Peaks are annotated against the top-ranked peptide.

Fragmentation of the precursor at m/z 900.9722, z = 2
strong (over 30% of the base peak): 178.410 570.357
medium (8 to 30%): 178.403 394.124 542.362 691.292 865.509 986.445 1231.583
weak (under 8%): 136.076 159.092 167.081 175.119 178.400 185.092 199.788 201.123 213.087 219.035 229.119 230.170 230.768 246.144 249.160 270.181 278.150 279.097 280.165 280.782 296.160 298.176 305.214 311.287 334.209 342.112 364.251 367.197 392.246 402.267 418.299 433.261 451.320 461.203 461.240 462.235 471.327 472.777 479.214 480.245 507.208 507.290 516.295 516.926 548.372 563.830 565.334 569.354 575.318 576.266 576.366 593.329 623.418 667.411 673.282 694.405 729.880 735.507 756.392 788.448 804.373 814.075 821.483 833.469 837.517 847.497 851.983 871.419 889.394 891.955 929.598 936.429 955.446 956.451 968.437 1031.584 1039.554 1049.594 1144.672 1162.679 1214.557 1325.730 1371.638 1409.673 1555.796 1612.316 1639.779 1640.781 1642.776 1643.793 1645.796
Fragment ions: b3 = 570.36, b6 = 865.51, a3 = 542.36, YDD internal = 394.12, PSIYDD internal = 691.29, y11 = 1231.58, tag ion = 305.21, Imm-Y = 136.08, b8 = 1049.59, PPT internal = 296.16, PSI-H2O internal = 280.17, y11-NH3 = 1214.56, PPTPSI internal = 593.33, b9 = 1162.68, PSIYD internal = 576.27, b6-H2O = 847.50, a6 = 837.52, IYDD internal = 507.21, b8-H2O = 1031.58, y2 = 246.14, b4 = 667.41, PSI internal = 298.18, y8 = 936.43, PPTPS internal = 480.25, SIYD internal = 479.21, b12 = 1555.80, PPT-H2O internal = 278.15, a2 = 471.33, b1 = 402.27, y2-NH3 = 229.12, APPT internal = 367.20, b9-H2O = 1144.67, b10 = 1325.73, PSIY internal = 461.24
Plausible peptides:
1. [+304.2071]-PPAPPTPSIYDDIN, probability 99%
Molecular formula: C76[13C]7H126N16[15N]2O26
Calculated monoisotopic mass: 1799.9266 Da
Precursor error: +1.8 ppm
Bonds covered: 8 of 13
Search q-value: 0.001

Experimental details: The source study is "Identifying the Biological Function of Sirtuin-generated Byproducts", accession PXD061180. Sample: Homo sapiens. Protease used: trypsin. Recorded with HCD fragmentation (instrument: Orbitrap Fusion Lumos).